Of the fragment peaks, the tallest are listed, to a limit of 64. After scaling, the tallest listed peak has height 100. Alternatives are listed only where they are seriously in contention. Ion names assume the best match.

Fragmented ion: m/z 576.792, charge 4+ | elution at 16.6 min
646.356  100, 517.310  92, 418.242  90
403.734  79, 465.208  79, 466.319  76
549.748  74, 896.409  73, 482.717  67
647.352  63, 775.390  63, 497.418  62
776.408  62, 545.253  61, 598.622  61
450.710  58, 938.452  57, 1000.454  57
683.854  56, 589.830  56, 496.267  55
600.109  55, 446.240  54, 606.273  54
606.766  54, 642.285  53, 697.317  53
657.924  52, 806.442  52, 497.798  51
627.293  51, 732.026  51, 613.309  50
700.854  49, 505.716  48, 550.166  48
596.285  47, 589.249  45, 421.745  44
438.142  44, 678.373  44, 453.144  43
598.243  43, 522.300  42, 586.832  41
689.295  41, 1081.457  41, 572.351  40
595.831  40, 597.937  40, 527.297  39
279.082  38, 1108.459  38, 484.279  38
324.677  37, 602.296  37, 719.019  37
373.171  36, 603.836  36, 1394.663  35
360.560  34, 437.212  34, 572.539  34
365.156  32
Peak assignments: 646.36 y5 | 517.31 y4 | 418.24 y3 | 549.75 y8++ | 775.39 y6 | 938.45 y7 | 606.77 y9++ | 642.29 y10++ | 697.32 y11-H2O++ | 596.29 b15+++ | 438.14 internal NC[Carbamidomethyl]Y | 453.14 internal C[Carbamidomethyl]YE | 1081.46 y8-NH3
Best match: LTGIKHELQANC[Carbamidomethyl]YEEVKDR via the M+1 peak, probability 85%
Mods: carbamidomethylation on C12 | Share of listed intensity explained: 24% | Measured neutral mass: 2303.139 Da (M+1 peak)

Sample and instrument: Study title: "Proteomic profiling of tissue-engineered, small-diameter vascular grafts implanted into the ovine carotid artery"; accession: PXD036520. The sample was sourced from Ovis aries. Proteolysis was carried out with trypsin. What were the spectra measured on? timsTOF Pro.